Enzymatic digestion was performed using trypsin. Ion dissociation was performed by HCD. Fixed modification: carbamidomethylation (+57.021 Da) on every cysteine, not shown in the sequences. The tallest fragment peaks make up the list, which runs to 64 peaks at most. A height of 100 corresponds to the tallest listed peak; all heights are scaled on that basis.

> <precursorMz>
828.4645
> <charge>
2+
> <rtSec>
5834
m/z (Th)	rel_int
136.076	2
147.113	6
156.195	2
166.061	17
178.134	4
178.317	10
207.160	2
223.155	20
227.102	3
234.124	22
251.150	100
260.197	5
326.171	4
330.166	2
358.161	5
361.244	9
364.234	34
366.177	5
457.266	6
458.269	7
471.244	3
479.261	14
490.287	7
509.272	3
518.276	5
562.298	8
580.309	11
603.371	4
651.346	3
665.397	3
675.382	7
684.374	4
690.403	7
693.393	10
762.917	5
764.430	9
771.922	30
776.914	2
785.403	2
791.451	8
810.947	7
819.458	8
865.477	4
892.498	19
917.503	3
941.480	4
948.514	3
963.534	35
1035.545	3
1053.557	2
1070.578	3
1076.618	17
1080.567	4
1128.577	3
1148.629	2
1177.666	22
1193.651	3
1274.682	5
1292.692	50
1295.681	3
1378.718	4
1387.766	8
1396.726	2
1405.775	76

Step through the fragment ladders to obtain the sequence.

Taking the precursor at m/z 828.4645 with its charge of 2+, we get a neutral mass of 1654.914 Da.

The y ladder begins at 19.018 (water plus a proton) and is read from the C-terminus:
y1 147.113: +128.095 = K
y2 260.197: +113.084 = L/I
y3 361.244: +101.047 = T
y4 490.287: +129.043 = E
y5 603.371: +113.084 = L/I
y6 690.403: +87.032 = S
y7 791.451: +101.048 = T
y8 892.498: +101.047 = T
y9 963.534: +71.036 = A
y10 1076.618: +113.084 = L/I
y11 1177.666: +101.048 = T
y12 1292.692: +115.026 = D
y13 1405.775: +113.083 = L/I
Interval from the last y ion to the full peptide (MH+): 250.15 = a mass that would fit H + L/I

b ions read from the N-terminal end; the starting point is a proton (1.007):
b2 251.150: +250.143 = a mass that would fit H + L/I
b3 364.234: +113.084 = L/I
b4 479.261: +115.027 = D
b5 580.309: +101.048 = T
b6 693.393: +113.084 = L/I
b7 764.430: +71.037 = A
b8 865.477: +101.047 = T
b10 1053.557: +188.080 = a mass that would fit G + M, or S + T
b12 1295.681: +242.124 = a mass that would fit E + L/I, or K + N
b13 1396.726: +101.045 = T
The gap from the last b ion to the whole peptide (MH+, less water) is 241.19, which corresponds to a mass that would fit K + L/I

That gives [gap 250.143]LDTLATTSLETLK; these steps do not settle the rest. I and L are not distinguished.

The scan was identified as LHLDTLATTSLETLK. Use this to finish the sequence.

250.143 = LH (calculated 250.143)
The whole peptide comes to 1654.914 Da, against 1654.914 measured.

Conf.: 99%
Matched peaks:
mz,ion
147.113,y1+
223.155,a2+
251.150,b2+
260.197,y2+
330.166,LDT internal
361.244,y3+
364.234,b3+
366.177,HLD internal
457.266,LETL internal
479.261,b4+
490.287,y4+
518.276,b10-H2O++
562.298,b5-H2O+
580.309,b5+
603.371,y5+
665.397,a6+
675.382,b6-H2O+
690.403,y6+
693.393,b6+
762.917,y14-H2O++
764.430,b7+
771.922,y14++
791.451,y7+
819.458,precursor-H2O++
865.477,b8+
892.498,y8+
948.514,b9-H2O+
963.534,y9+
1035.545,b10-H2O+
1053.557,b10+
1076.618,y10+
1148.629,b11-H2O+
1177.666,y11+
1274.682,y12-H2O+
1292.692,y12+
1295.681,b12+
1378.718,b13-H2O+
1387.766,y13-H2O+
1396.726,b13+
1405.775,y13+